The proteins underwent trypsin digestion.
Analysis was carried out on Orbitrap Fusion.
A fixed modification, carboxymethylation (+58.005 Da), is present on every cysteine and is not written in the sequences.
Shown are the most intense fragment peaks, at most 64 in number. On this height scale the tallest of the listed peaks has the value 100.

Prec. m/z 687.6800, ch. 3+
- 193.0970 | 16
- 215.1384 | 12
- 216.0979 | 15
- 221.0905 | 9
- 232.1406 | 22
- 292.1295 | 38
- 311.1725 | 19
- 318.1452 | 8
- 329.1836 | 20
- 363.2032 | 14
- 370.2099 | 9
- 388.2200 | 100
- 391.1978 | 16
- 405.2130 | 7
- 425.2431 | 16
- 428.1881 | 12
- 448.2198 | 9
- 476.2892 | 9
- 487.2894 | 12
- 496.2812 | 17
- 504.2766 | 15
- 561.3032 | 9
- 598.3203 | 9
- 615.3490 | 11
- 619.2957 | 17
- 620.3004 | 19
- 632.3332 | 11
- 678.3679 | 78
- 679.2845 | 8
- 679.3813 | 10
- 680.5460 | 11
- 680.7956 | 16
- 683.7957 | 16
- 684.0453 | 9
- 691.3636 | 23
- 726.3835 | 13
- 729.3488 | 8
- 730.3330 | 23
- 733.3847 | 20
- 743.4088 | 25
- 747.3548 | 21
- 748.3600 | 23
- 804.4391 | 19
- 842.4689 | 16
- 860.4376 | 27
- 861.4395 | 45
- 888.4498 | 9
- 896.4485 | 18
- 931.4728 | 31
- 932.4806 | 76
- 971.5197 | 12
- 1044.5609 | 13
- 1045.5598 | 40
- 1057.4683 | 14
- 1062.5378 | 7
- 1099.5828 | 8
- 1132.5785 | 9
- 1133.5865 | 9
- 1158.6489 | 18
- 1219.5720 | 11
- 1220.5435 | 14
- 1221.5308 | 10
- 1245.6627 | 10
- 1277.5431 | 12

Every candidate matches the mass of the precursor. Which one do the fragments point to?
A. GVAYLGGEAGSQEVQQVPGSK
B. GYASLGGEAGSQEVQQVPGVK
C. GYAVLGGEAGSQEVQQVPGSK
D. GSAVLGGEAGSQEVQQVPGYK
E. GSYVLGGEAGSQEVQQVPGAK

Answer: C
Matched b and y ions per candidate: 12 for A, 2 for B, 14 for C, 2 for D and 0 for E.

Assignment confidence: 0.99
Explained peaks: 388.2200 y4 | 292.1295 b3 | 743.4088 y7 | 747.3548 b8 | 391.1978 b4 | 193.0970 a2 | 842.4689 y8 | 504.2766 b5 | 216.0979 internal-AGS | 363.2032 y7-H2O++ | 726.3835 y7-NH3 | 971.5197 y9 | 487.2894 y5 | 1219.5720 b13 | 615.3490 y6 | 598.3203 y6-NH3 | 370.2099 y4-H2O | 221.0905 b2 | 476.2892 a5 | 561.3032 b6 | 1099.5828 y10 | 729.3488 b8-H2O